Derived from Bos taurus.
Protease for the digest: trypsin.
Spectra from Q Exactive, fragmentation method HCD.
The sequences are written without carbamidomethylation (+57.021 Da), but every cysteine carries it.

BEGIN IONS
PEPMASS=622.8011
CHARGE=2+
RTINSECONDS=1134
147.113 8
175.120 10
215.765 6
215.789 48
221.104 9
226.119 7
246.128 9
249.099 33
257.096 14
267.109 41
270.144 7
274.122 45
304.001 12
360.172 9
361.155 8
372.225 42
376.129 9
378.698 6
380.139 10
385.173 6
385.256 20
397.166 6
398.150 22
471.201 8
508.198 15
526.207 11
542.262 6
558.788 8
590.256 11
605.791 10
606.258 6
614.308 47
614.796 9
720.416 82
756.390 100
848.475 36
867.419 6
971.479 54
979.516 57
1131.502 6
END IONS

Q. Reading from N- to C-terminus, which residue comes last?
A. That is lysine (K).

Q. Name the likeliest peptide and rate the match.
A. ICSQPSAEPQK (very strong, 99%)

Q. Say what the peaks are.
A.
147.11  y1
246.13  a2
274.12  b2
361.16  b3
372.23  y3
376.13  internal-CSQ
378.70  y7^2
385.17  internal-PSAE
471.20  b4-18
756.39  y7
867.42  y8-17
971.48  y9
1131.50  y10

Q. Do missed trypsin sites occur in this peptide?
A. Zero missed sites.

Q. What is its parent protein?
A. Surfeit locus protein 6 (SURF6, Q0VCY3), residues 18 to 28.

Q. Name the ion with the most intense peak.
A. m/z 756.390 is assigned as y7, that is, the last 7 residues (PSAEPQK), charge 1+.

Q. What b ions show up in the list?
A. b2 and b3.